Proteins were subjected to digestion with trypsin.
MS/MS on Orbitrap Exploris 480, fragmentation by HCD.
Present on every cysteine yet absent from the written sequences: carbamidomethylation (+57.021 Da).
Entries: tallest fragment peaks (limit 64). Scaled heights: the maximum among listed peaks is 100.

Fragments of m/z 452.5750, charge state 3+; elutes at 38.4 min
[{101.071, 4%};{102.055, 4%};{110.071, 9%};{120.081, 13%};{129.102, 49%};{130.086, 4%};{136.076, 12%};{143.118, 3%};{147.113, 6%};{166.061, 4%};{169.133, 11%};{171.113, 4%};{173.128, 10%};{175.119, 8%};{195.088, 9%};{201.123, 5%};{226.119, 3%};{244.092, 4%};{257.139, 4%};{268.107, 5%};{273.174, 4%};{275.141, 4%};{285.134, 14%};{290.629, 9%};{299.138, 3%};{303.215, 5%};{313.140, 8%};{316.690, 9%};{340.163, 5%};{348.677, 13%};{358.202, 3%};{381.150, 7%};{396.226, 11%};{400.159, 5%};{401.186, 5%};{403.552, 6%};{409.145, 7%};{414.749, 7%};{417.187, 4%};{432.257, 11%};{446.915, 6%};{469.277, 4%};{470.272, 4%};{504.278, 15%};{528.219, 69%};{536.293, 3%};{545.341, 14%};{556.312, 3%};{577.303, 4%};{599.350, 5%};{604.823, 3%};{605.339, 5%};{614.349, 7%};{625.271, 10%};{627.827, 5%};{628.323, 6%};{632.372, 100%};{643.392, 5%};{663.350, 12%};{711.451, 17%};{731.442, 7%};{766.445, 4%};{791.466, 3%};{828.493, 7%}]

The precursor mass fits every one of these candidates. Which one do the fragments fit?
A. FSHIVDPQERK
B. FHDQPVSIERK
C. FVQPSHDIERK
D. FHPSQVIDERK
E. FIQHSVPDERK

B, FHDQPVSIERK. b and y ion matches: 4 for A, 17 for B, 7 for C, 8 for D and 4 for E.

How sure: confident
Peak assignments: y1 (147.113), y2 (303.215), y3 (432.257), y4 (545.341), y4(2+) (273.174), y5 (632.372), y5(2+) (316.690), y6 (731.442), y7 (828.493), y7(2+) (414.749), y9(2+) (536.293), y10(2+) (604.823), y10(3+) (403.552), b2 (285.134), b3 (400.159), b4 (528.219), b5 (625.271), b5(2+) (313.140), y1-18 (129.102), y1-17 (130.086), a2 (257.139), internal SI-28 (173.128), internal SI (201.123), internal QP (226.119), internal DQ (244.092), internal HDQ (381.150), immonium Q (101.071), immonium E (102.055), immonium H (110.071), immonium F (120.081)